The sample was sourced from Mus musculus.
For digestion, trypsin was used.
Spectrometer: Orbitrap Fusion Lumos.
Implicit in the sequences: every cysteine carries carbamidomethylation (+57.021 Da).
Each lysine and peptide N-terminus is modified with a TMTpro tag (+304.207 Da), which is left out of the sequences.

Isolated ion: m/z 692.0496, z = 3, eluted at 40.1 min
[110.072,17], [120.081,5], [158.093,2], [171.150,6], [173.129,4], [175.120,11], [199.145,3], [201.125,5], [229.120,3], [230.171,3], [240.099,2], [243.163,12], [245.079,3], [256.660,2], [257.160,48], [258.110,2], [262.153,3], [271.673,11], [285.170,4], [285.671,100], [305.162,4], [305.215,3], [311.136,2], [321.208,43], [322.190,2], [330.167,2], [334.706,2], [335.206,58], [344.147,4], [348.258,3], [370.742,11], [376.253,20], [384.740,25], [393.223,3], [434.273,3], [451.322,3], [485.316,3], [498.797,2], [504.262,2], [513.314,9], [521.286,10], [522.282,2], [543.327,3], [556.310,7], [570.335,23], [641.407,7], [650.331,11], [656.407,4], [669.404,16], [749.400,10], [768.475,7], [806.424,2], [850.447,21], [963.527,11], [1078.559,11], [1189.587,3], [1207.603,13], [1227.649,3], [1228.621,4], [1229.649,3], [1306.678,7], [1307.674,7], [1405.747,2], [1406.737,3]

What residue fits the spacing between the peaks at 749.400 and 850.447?
The spacing of 101.047 matches threonine (T), whose residue mass is 101.048.

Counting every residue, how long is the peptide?
16 amino acid residues.

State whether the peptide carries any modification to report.
Modifications to report: none.

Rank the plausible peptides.
1. AHGVVVEDITVEQAFR - almost certain, 99%

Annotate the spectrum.
mz,ion
175.120,y1 +R
322.190,y2 +F
393.223,y3 +A
521.286,y4 +Q
650.331,y5 +E
749.400,y6 +V
850.447,y7 +T
963.527,y8 +I
1078.559,y9 +D
1207.603,y10 +E
1306.678,y11 +V
1405.747,y12 +V
376.253,b1 +A
513.314,b2 +H
257.160,b2++
570.335,b3 +G
285.671,b3++
669.404,b4 +V
335.206,b4++
768.475,b5 +V
384.740,b5++
434.273,b6++ +V
498.797,b7++ +E
556.310,b8++ +D
158.093,y1-NH3
305.162,y2-NH3
504.262,y4-NH3
1189.587,y10-H2O
348.258,a1
485.316,a2
641.407,a4
171.150,int(VV-CO)
173.129,int(TV-CO)
199.145,int(VV)
201.125,int(TV)
229.120,int(VE)
240.099,int(EQ-H2O)
245.079,int(ED)
258.110,int(EQ)
330.167,int(DIT)
344.147,int(VED)
110.072,imm H
120.081,imm F
305.215,intact tag
1307.674,y11 13C

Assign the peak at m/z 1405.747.
The signal at m/z 1405.747 corresponds to y12, namely the last 12 residues (VVEDITVEQAFR), charge 1+.

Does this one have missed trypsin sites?
No missed sites.